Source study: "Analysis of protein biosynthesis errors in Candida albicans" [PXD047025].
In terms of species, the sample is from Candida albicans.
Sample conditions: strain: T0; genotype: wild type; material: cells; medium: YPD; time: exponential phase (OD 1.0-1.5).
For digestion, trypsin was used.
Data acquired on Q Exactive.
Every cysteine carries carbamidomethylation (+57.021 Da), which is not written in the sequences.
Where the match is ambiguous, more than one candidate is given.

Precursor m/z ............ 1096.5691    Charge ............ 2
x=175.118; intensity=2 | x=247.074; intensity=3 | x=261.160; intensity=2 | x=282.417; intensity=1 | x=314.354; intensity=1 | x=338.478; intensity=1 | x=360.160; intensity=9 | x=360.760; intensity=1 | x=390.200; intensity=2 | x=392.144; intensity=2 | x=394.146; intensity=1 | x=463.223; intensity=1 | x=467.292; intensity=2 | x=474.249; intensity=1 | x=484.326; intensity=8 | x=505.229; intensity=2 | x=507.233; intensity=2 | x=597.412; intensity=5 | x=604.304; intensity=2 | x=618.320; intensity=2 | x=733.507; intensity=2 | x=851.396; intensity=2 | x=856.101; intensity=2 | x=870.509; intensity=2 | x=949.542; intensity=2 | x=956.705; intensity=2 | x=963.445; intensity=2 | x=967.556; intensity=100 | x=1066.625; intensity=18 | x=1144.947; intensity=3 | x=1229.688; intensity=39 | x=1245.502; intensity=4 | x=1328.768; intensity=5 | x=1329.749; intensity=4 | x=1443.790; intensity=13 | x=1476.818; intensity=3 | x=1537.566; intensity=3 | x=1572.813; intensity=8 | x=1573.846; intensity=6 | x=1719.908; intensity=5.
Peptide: MDILFEDVYVPGSEIPVLR
How sure: near certain, 99%
Modifications: none
Elemental formula: C101H158N22O30S
Mass error: +0.1 ppm
Explained intensity: 84%
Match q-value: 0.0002
From protein: Pyruvate dehydrogenase E1 component subunit alpha (PDA1, Q5A0Z9)
Measured neutral mass: 2191.124 Da
Order taken from the database: M1-D2, G12-E14, P16-L18
Fragment assignments:
y1: 175.118
b2: 247.074
int(LF): 261.160
b3: 360.160
int(LFE): 390.200
int(FED): 392.144
y4-NH3: 467.292
y4: 484.326
int(LFED): 505.229
y5: 597.412
y8: 870.509
y9-H2O: 949.542
b8: 963.445
y9: 967.556
y10: 1066.625
y11: 1229.688
y12: 1328.768
y13: 1443.790
y14: 1572.813
y15: 1719.908